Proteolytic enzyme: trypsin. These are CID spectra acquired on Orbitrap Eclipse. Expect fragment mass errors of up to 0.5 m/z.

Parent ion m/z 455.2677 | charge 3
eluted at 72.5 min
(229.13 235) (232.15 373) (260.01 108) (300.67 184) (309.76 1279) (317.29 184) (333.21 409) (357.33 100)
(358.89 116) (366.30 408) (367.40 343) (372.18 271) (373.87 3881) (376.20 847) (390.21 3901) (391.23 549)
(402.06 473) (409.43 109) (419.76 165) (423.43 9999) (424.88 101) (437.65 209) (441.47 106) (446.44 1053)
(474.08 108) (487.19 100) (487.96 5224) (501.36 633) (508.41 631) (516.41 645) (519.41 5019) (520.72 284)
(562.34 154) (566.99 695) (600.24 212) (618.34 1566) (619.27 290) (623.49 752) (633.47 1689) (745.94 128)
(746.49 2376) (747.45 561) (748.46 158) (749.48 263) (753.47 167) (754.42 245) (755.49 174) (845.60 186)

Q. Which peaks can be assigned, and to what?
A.
y2 +GR: 232.15
y3 +T: 333.21
y4 +G: 390.21
y5 +E: 519.41
y6 +V: 618.34
y6²⁺: 309.76
y7²⁺ +L: 366.30
b4: 633.47
b5 +L: 746.49
b5²⁺: 373.87
b6 +V: 845.60
b6²⁺: 423.43
b7²⁺ +E: 487.96
b8²⁺ +G: 516.41
b9²⁺ +T: 566.99
y4-H2O: 372.18
y4+i: 391.23
y6+i: 619.27
b5+i: 747.45

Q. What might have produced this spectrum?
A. (tmtpro)-SLGALVEGTGR
Probability correct: 99%
Alternative assignments: none close

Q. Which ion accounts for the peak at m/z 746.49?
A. mz=746.49; ion=b5; description=the first 5 residues (SLGAL), charge 1+

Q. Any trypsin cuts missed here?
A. None.